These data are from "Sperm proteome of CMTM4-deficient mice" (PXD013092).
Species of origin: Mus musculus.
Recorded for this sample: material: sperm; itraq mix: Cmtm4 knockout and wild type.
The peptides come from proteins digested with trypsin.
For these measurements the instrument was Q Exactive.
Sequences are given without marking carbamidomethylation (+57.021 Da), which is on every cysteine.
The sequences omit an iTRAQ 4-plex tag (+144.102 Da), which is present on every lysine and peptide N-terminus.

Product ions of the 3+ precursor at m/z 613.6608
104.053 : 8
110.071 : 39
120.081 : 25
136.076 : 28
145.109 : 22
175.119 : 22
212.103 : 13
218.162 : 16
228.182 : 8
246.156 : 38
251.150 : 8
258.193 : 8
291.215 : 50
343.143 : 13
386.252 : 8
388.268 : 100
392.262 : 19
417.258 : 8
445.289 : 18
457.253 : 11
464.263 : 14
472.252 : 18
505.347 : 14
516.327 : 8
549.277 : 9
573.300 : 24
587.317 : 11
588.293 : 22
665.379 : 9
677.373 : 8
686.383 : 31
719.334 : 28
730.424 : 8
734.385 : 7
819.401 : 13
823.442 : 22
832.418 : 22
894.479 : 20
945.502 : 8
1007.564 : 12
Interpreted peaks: 175.12: y_1 +R; 472.25: y_4 +PEA; 573.30: y_5 +T; 686.38: y_6 +L; 823.44: y_7 +H; 894.48: y_8 +A; 1007.56: y_9 +L; 246.16: b_1 +T; 457.25: b_3 +PN; 588.29: b_4 +M; 719.33: b_5 +M; 832.42: b_6 +L; 945.50: b_7 +L; 218.16: a_1; 212.10: internal PN; 251.15: internal HL; 343.14: internal PNM; 104.05: Imm-M; 110.07: Imm-H; 145.11: whole tag
Proposed peptide: TPNMMLLAHLTPEAR [very high]
Modifications: only the fixed ones; Molecular formula: C77[13C]3H135N22[15N]O22S2; Calculated monoisotopic mass: 1837.9664 Da; Precursor error: -3.2 ppm; Cleavages seen: 11 of 14; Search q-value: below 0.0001; Measured neutral mass: 1837.961 Da